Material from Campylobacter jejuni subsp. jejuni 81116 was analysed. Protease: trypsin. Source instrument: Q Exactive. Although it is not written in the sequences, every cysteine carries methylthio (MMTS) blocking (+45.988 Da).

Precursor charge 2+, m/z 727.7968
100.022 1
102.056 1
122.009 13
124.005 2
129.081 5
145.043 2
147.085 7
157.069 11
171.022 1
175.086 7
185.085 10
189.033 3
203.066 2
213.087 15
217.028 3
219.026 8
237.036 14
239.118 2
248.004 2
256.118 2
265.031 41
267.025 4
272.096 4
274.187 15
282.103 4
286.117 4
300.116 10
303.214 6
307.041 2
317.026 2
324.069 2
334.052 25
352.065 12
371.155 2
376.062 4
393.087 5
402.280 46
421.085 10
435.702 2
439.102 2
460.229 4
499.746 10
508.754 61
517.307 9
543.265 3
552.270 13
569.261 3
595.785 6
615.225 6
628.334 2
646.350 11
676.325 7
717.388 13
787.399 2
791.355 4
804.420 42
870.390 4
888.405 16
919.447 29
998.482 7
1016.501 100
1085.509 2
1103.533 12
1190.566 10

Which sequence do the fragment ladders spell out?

The uncharged mass of the precursor at m/z 727.7968 (2+) is 1453.579 Da.

y series, read from the C-terminus, beginning at water plus a proton (19.018):
y2 303.214: +284.196 = maybe K + R; order not shown
y3 402.280: +99.066 = V
y4 517.307: +115.027 = D
y5 646.350: +129.043 = E
y6 717.388: +71.038 = A
y7 804.420: +87.032 = S
y8 919.447: +115.027 = D
y9 1016.501: +97.054 = P
y10 1103.533: +87.032 = S
y11 1190.566: +87.033 = S
Remaining mass between the last y ion and MH+: 264.02 = maybe C(+45.99) + D; order not shown

b ions, from the N-terminus, starting at a proton (1.007):
b2 265.031: +264.024 = maybe C(+45.99) + D; order not shown
b3 352.065: +87.034 = S

What the steps support is (264.024 Da)SSPDSAEDV(284.196 Da); they leave the rest open.

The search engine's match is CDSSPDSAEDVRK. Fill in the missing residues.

264.024 Da is C(+45.99)D, whose residues add up to 264.024.
284.196 Da is RK, whose residues add up to 284.196.
Peptide mass: 1453.581 Da (calculated).

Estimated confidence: high
What each peak is: 303.214 -> y_2 | 402.280 -> y_3 | 517.307 -> y_4 | 646.350 -> y_5 | 717.388 -> y_6 | 804.420 -> y_7 | 919.447 -> y_8 | 460.229 -> y_8(2+) | 1016.501 -> y_9 | 508.754 -> y_9(2+) | 1103.533 -> y_10 | 552.270 -> y_10(2+) | 1190.566 -> y_11 | 595.785 -> y_11(2+) | 265.031 -> b_2 | 352.065 -> b_3 | 787.399 -> y_7-17 | 998.482 -> y_9-18 | 499.746 -> y_9-18(2+) | 543.265 -> y_10-18(2+) | 334.052 -> b_3-18 | 421.085 -> b_4-18 | 122.009 -> a_1 | 237.036 -> a_2 | 324.069 -> a_3 | 203.066 -> internal DS | 213.087 -> internal PD | 371.155 -> internal PDSA | 615.225 -> internal PDSAED | 102.056 -> imm. E